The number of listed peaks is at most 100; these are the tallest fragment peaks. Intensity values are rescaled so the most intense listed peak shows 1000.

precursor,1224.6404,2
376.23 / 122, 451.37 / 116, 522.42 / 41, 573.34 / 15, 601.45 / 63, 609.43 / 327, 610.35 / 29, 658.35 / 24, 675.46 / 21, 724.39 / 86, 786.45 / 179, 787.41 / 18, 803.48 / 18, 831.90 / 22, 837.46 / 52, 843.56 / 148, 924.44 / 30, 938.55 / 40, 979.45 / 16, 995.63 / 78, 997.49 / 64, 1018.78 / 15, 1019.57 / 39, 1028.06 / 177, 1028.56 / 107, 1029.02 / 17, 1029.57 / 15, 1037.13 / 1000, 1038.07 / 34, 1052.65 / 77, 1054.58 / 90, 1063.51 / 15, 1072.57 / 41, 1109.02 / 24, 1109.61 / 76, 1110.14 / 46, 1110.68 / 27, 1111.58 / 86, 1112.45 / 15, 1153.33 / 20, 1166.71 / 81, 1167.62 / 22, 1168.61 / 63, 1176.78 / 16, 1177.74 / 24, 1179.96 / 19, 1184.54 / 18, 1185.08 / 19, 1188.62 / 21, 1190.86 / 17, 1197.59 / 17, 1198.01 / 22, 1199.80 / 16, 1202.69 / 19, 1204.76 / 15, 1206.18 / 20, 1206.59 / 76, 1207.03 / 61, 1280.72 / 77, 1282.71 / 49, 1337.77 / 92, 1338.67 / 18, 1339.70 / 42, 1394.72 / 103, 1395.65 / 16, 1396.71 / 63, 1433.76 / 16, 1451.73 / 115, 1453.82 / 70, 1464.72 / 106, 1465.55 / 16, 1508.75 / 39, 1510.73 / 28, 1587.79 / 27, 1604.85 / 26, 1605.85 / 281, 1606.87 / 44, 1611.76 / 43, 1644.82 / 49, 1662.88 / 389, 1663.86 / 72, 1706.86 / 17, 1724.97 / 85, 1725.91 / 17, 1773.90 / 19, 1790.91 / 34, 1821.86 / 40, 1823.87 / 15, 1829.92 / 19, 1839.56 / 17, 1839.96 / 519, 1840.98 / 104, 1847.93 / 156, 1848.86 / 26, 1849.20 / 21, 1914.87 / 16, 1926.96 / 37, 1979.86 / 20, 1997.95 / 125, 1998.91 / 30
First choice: [TMTpro]-APQGQGPGGGGGGGGGGTLDSAK[TMTpro]
How sure: 0.99
Modified residues: a TMTpro tag on the N-terminus and a TMTpro tag on K23
Molecular formula: C89[13C]14H168N28[15N]4O36
Calculated monoisotopic mass: 2447.2650 Da
Precursor mass error: +0.5 ppm
Explained intensity: 85%
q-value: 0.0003
Protein: Lipoprotein (KY5_7457, A0A291QM08)
Protein positions: 98-120
Protein's organism: Streptomyces formicae
Stretches of unproven order: P2-Q3
Labelled peaks: b1 (376.23), y1 (451.37), y2 (522.42), b3 (601.45), y3 (609.43), y3 13C (610.35), b4 (658.35), y4 (724.39), b5 (786.45), b5 13C (787.41), y18++ (831.90), y5 (837.46), b6 (843.56), y20++ (924.44), y6 (938.55), y7 (995.63), b8 (997.49), y22-H2O++ (1028.06), y22++ (1037.13), y8 (1052.65), b9 (1054.58), y9 (1109.61), b10 (1111.58), b10 13C (1112.45), y10 (1166.71), y10 13C (1167.62), b11 (1168.61), y11-NH3 (1206.59), y12 (1280.72), b13 (1282.71), y13 (1337.77), y13 13C (1338.67), b14 (1339.70), y14 (1394.72), y14 13C (1395.65), b15 (1396.71), y15-H2O (1433.76), y15 (1451.73), b16 (1453.82), y16 (1508.75), b17 (1510.73), y17-H2O (1587.79), y17 (1605.85), y17 13C (1606.87), b18 (1611.76), y18-H2O (1644.82), y18 (1662.88), y18 13C (1663.86), b19-H2O (1706.86), b19 (1724.97), b19 13C (1725.91), y19 (1790.91), b20-H2O (1821.86), y20-H2O (1829.92), b20 (1839.96), b20 13C (1840.98), y20 (1847.93), y20 13C (1848.86), b21 (1926.96), b22 (1997.95), b22 13C (1998.91)

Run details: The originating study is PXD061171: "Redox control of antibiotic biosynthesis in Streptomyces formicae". Sampled organism(s): Streptomyces formicae. Sample conditions: material: whole-cell biomass; medium: SFM agar; time: 5 days growth. Digestion enzyme: trypsin. Fragmentation by CID; spectra measured on Orbitrap Eclipse. Fragment m/z values are accurate only to about 0.5.